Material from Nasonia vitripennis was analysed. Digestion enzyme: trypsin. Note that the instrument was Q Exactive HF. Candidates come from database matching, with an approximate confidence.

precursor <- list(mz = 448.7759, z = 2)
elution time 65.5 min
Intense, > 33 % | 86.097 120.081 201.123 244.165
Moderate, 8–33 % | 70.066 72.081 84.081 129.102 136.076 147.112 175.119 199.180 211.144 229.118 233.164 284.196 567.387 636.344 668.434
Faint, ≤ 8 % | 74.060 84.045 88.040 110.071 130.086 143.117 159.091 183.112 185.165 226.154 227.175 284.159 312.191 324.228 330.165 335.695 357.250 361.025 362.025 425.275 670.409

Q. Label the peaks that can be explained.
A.
70.066	immonium P
74.060	immonium T
84.081	immonium K-NH3
86.097	immonium L/I
88.040	a1
129.102	y1-H2O
130.086	y1-NH3
147.112	y1
199.180	internal LL-CO
201.123	a2
211.144	internal PL
226.154	y2-H2O
227.175	internal LL
229.118	b2
244.165	y2
284.196	y5 2+
312.191	internal LTP
324.228	internal PLL
330.165	b3
357.250	y3
425.275	internal LTPL
567.387	y5
668.434	y6

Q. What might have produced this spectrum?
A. DLTPLLPK - 0.99

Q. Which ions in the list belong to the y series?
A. y1, y2, y3, y5 and y6.